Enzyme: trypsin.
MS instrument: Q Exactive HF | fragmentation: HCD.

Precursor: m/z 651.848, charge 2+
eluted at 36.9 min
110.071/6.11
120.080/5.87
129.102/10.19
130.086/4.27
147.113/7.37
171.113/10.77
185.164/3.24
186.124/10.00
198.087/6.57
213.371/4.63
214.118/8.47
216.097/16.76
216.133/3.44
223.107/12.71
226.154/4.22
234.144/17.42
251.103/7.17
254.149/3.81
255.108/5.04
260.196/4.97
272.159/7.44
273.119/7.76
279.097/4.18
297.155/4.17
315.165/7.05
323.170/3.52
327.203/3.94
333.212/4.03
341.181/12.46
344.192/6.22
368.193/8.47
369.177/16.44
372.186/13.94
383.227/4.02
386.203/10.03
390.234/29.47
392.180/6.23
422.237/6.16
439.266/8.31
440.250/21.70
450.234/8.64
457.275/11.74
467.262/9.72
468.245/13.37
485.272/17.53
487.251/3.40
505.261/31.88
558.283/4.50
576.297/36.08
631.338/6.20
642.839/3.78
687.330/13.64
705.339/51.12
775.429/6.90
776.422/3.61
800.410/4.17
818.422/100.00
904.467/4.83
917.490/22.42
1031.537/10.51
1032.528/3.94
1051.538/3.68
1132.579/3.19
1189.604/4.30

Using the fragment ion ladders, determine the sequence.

Since the precursor at m/z 651.848 has charge 2+, its neutral mass is 1301.681 Da.

With water plus a proton (19.018) as the starting point, the y ladder from the C-terminus reads:
y1 147.113: +128.095 = K
y2 234.144: +87.031 = S
y3 333.212: +99.068 = V
y4 390.234: +57.022 = G
y5 505.261: +115.027 = tentatively D
y6 576.297: +71.036 = A
y7 705.339: +129.042 = E
y8 818.422: +113.083 = L/I
y9 917.490: +99.068 = V
y10 1031.537: +114.047 = N
y11 1132.579: +101.042 = T
y12 1189.604: +57.025 = G
Beyond the last y ion, up to the whole peptide (MH+): 113.08 = L/I

b series, N-terminal residue first, counted from a proton (1.007):
b2 171.113: +170.106 = tentatively A + V, or G + L/I, order unknown
b3 272.159: +101.046 = T
b4 386.203: +114.044 = N
b5 485.272: +99.069 = V

Reading, N- to C-terminus: LGTNVLEA(115.027 Da)GVSK (unresolved stretches are given as masses). Each L may be isoleucine.

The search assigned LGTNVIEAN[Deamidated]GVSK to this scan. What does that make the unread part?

Gap 115.027 -> N[Deamidated] (115.027)
Total: 1301.683 Da calculated, 1301.681 Da from the precursor.

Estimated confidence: firm
Assignments:
- 129.102: y1-H2O+
- 130.086: y1-NH3+
- 147.113: y1+
- 171.113: b2+
- 186.124: int. NV-CO
- 198.087: int. TN-H2O
- 214.118: int. NV
- 216.097: int. TN
- 216.133: y2-H2O+
- 234.144: y2+
- 254.149: b3-H2O+
- 255.108: int. GTN-H2O
- 272.159: b3+
- 273.119: int. GTN
- 297.155: int. TNV-H2O
- 315.165: int. TNV
- 327.203: int. NVI
- 333.212: y3+
- 368.193: b4-H2O+
- 369.177: b4-NH3+
- 372.186: int. GTNV
- 386.203: b4+
- 390.234: y4+
- 457.275: a5+
- 467.262: b5-H2O+
- 468.245: b5-NH3+
- 485.272: b5+
- 487.251: y5-H2O+
- 505.261: y5+
- 558.283: y6-H2O+
- 576.297: y6+
- 642.839: parent-H2O++
- 687.330: y7-H2O+
- 705.339: y7+
- 800.410: y8-H2O+
- 818.422: y8+
- 917.490: y9+
- 1031.537: y10+
- 1051.538: b11-H2O+
- 1132.579: y11+
- 1189.604: y12+